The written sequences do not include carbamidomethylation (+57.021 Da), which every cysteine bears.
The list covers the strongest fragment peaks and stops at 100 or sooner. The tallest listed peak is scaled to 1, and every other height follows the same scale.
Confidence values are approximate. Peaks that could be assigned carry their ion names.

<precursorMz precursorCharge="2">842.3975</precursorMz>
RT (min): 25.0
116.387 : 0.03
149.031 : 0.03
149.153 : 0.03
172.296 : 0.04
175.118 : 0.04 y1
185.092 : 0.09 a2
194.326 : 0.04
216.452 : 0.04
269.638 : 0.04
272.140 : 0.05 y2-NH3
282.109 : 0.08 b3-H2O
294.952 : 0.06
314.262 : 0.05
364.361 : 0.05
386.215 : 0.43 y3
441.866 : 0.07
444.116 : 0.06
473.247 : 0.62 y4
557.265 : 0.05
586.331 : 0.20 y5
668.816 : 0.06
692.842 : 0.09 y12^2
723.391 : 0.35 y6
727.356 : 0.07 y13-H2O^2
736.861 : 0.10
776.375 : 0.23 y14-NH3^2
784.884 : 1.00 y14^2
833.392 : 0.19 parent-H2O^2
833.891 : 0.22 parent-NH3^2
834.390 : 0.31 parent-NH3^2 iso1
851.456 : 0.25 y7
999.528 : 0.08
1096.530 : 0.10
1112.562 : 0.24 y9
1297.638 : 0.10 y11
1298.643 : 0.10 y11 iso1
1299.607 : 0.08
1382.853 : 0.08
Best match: N[+0.9840]PSSGQNFQHLSPNR, 99%
PTMs: deamidation on N1; Explained intensity: 81%; Neutral mass: 1682.780 Da; Order taken from the database: P2-S3, G5-Q6, N7-F8, P13-N14

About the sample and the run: The material is from Homo sapiens. Spectra were acquired by HCD fragmentation.